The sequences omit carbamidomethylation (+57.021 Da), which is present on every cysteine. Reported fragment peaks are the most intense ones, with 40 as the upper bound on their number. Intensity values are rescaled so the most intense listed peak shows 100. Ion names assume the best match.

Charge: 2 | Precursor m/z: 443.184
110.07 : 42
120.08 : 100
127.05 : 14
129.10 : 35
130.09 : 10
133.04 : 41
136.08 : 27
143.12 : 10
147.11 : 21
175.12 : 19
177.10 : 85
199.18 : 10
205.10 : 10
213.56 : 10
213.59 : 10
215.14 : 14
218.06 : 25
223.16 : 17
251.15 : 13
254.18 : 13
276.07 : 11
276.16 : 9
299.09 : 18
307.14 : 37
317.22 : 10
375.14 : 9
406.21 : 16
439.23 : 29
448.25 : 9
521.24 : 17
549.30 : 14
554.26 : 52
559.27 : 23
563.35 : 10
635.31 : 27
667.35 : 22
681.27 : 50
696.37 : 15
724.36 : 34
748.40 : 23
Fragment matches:
| m/z | ion |
|---|---|
| 147.11 | y1 +K |
| 307.14 | y2 +C |
| 406.21 | y3 +V |
| 521.24 | y4 +D |
| 681.27 | y5 +C |
| 205.10 | b2 +GF |
| 129.10 | y1-H2O |
| 130.09 | y1-NH3 |
| 177.10 | a2 |
| 375.14 | internal-CDV |
| 120.08 | imm. F |
| 133.04 | imm. C(cam) |
Suggested sequence: GFCDVCK (99%)
Chemical formula: C36H56N10O12S2; Monoisotopic mass: 884.3521 Da; Backbone bonds with an ion: 5 of 6; Precursor neutral mass: 884.353 Da; Order not fixed by the main ion series: G1-F2

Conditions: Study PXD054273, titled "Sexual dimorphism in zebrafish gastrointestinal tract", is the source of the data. Taxon: Danio rerio. Conditions of this sample: material: gastrointestinal tract. Protease: trypsin. Fragmentation was carried out by HCD, with Q Exactive HF as the instrument.